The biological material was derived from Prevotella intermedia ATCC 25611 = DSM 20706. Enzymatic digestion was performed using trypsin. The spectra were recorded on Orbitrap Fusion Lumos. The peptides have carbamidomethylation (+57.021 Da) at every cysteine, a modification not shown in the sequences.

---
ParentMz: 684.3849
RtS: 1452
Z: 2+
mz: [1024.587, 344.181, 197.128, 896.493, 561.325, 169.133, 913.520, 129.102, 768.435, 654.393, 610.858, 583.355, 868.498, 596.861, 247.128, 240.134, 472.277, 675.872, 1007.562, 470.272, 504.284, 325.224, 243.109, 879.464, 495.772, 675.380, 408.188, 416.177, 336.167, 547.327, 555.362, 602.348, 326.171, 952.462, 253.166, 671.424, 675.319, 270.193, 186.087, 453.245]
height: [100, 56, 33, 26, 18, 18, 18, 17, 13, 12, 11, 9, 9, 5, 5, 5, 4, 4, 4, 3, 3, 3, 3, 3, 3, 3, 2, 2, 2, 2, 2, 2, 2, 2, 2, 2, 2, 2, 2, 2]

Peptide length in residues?
It has 12 residues.

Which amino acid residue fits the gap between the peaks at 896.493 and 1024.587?
The distance between the peaks is 128.094, which fits the residue mass of lysine (K), 128.095.

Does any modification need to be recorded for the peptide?
No modifications to list.

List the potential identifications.
LREALANQKPVE
Match confidence: very high
Other candidates: none found

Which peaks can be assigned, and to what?
169.133 = internal PV-CO, 186.087 = internal AN, 197.128 = internal PV, 243.109 = internal NQ, 247.128 = y(2)+, 253.166 = b(2)-NH3+, 270.193 = b(2)+, 325.224 = internal KPV, 326.171 = y(3)-H2O+, 344.181 = y(3)+, 453.245 = b(4)-NH3+, 470.272 = b(4)+, 472.277 = y(4)+, 504.284 = b(9)-NH3++, 555.362 = a(5)+, 561.325 = b(10)++, 583.355 = b(5)+, 602.348 = b(11)-NH3++, 610.858 = b(11)++, 654.393 = b(6)+, 675.380 = p-H2O++, 675.872 = p-NH3++, 768.435 = b(7)+, 868.498 = a(8)+, 879.464 = b(8)-NH3+, 896.493 = b(8)+, 1007.562 = b(9)-NH3+, 1024.587 = b(9)+

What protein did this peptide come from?
Major outer membrane protein OmpA (PI172_0587, A0AAD1F6L6), residues 267 to 278; the same sequence is also encoded elsewhere (other genes: 12).

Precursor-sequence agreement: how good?
Calculated m/z 684.3857 implies an error of -1.2 ppm.

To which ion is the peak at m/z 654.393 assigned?
m/z 654.393 represents b(6)+, namely the first 6 residues (LREALA), charge 1+.